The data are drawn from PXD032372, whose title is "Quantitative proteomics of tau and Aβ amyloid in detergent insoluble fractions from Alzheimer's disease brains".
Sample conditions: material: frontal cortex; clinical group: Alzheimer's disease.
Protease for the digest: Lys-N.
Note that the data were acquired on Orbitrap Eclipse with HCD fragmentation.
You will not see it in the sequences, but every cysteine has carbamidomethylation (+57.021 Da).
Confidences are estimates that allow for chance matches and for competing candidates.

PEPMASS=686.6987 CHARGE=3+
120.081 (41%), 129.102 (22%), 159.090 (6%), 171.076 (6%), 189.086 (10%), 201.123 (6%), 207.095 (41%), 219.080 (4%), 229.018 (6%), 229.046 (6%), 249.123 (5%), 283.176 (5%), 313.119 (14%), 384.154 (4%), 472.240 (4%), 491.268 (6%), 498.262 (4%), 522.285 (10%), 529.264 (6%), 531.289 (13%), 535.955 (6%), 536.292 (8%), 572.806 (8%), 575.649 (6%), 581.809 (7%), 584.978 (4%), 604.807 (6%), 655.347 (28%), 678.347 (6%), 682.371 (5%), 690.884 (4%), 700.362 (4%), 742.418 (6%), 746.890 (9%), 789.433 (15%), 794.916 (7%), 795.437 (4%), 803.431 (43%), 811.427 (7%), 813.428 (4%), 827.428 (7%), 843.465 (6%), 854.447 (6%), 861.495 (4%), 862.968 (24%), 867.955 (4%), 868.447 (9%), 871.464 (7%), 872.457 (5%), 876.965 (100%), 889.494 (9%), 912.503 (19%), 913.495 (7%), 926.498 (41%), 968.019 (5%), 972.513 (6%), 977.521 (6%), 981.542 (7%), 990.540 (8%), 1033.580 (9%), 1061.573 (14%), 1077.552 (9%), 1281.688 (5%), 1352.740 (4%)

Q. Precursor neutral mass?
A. A neutral mass of 2057.074 Da follows from (m/z − 1.00728) × 3.

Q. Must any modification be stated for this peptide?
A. No modifications to list.

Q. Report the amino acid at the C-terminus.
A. S, that is, serine.

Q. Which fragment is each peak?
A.
y2 +TS	207.095
y9	1077.552
y16++	843.465
b4	472.240
b5 +G	529.264
b8 +PGK	811.427
b10 +AV	981.542
b10++	491.268
b13++ +PRE	682.371
b14++ +E	746.890
b15++ +L	803.431
b16++ +F	876.965
b17++ +V	926.498
y2-H2O	189.086
b11-NH3	1061.573
b11-NH3++	531.289
b15-NH3++	794.916
b16-H2O++	867.955
b16-NH3++	868.447
b18-H2O++	968.019
internal VT	201.123
internal PGK	283.176
imm. F	120.081

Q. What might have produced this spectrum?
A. KEDVGPGKAVPREELFVTS
Probability: 99%

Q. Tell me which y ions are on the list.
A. y2, y9 and y16.

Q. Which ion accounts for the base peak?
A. That peak, m/z 876.965, is b16++: the first 16 residues (KEDVGPGKAVPREELF), charge 2+.